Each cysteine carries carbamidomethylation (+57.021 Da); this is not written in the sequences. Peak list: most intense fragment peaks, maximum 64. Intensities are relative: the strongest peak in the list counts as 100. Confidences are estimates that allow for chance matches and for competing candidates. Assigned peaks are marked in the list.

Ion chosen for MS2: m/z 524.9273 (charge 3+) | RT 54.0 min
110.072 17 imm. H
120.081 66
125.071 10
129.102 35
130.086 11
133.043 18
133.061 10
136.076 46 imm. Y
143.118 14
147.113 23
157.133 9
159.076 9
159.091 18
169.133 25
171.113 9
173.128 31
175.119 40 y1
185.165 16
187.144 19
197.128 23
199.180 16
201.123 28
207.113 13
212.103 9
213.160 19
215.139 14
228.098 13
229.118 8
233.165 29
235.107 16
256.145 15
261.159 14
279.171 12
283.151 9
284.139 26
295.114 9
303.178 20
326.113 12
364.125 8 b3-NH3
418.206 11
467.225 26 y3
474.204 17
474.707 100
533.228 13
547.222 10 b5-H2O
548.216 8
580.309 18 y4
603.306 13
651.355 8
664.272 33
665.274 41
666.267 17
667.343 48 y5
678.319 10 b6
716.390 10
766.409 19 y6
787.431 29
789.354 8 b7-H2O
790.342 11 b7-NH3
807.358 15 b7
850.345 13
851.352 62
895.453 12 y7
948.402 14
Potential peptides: {"QHDPSIEVSIYER": "very strong, 99%"}
Elemental formula: C68H105N19O24
Error: +1.3 ppm
Backbone bonds with an ion: 6 of 12
Protein match: NADH oxidase (GL50803_0033769, A0A644EYY1)
Measured neutral mass: 1571.760 Da
Residues whose order the peaks leave open: Q1-I6, Y11-E12
Likely interfering peptide: VPWMDDAGR, 2+, precursor 523.74. Ions: b2 197.128, y3 303.178, y4 418.206, y5 533.228, y6 664.272

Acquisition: Sample source (organism): Giardia lamblia ATCC 50803. Experimental condition: material: trophozoite cells; medium: TYI-S-33; strain: WB-C6; genotype: parental, metronidazole sensitive. The protease used was trypsin. Measured on Q Exactive Plus (HCD).